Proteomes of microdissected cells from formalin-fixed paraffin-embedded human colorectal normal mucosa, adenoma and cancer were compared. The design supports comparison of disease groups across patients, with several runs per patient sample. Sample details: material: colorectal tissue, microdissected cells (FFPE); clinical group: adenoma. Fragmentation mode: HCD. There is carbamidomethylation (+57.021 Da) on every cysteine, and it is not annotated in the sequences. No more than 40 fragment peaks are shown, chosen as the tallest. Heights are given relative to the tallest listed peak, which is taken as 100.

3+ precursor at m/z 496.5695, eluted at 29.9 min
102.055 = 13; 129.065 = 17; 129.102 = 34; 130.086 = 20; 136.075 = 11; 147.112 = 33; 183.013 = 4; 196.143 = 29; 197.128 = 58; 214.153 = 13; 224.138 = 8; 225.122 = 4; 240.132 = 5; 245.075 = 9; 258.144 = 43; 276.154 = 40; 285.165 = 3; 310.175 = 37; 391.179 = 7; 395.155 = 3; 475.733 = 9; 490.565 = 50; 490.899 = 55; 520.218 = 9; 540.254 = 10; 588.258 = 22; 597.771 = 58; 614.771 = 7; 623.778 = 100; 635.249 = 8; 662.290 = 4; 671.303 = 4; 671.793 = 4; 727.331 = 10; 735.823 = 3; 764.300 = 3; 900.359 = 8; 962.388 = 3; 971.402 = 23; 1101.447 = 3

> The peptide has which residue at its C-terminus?
Lysine, written K.

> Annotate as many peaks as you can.
147.112 is y1; 276.154 is y2; 391.179 is y3; 520.218 is y4; 635.249 is y5; 764.300 is y6; 962.388 is y8; 588.258 is y10 2+; 623.778 is y11 2+; 671.303 is b12 2+; 129.102 is y1-H2O; 130.086 is y1-NH3; 258.144 is y2-H2O; 614.771 is y11-H2O 2+; 224.138 is b2-H2O; 225.122 is b2-NH3; 475.733 is b9-H2O 2+; 540.254 is b10-H2O 2+; 597.771 is b11-H2O 2+; 662.290 is b12-H2O 2+; 214.153 is a2; 490.565 is parent-H2O 3+; 490.899 is parent-NH3 3+; 129.065 is internal-AG; 245.075 is internal-ED; 285.165 is internal-AGR; 102.055 is E immonium

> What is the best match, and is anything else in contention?
QIAGRPTEDEDEK
Posterior probability: 99%
Not ruled out: none in contention